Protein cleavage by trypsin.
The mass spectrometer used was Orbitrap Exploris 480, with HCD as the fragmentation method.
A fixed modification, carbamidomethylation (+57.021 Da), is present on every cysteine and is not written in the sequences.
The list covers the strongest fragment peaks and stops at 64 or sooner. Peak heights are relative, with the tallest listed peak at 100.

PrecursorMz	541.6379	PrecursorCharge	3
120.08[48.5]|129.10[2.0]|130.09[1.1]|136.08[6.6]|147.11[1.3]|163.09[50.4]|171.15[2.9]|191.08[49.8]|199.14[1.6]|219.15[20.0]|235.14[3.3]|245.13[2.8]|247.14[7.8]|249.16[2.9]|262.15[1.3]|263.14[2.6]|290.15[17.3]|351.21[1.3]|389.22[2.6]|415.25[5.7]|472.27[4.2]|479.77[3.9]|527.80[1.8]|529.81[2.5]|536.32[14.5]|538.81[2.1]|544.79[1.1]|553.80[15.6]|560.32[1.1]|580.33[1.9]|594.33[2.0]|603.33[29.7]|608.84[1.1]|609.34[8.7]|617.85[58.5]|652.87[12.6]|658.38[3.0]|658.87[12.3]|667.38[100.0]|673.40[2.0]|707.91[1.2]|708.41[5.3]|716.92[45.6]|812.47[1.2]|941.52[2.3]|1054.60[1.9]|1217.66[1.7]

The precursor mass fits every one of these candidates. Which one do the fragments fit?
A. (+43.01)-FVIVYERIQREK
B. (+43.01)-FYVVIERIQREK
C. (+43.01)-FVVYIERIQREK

Answer: C

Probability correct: 90%
Identified fragments: y1 147.11, y4 560.32, y5 673.40, y6^2+ 415.25, y7^2+ 479.77, y8^2+ 536.32, y9^2+ 617.85, y10^2+ 667.38, y11^2+ 716.92, b1 191.08, b2 290.15, b3 389.22, y1-H2O 129.10, y1-NH3 130.09, y6-NH3 812.47, y7-NH3 941.52, y8-NH3 1054.60, y8-NH3^2+ 527.80, y9-NH3 1217.66, y9-H2O^2+ 608.84, y9-NH3^2+ 609.34, y10-H2O^2+ 658.38, y10-NH3^2+ 658.87, y11-H2O^2+ 707.91, y11-NH3^2+ 708.41, a1 163.09, a2 262.15, internal VV-CO 171.15, internal VV 199.14, internal VY-CO 235.14, internal VY 263.14, immonium F 120.08, immonium Y 136.08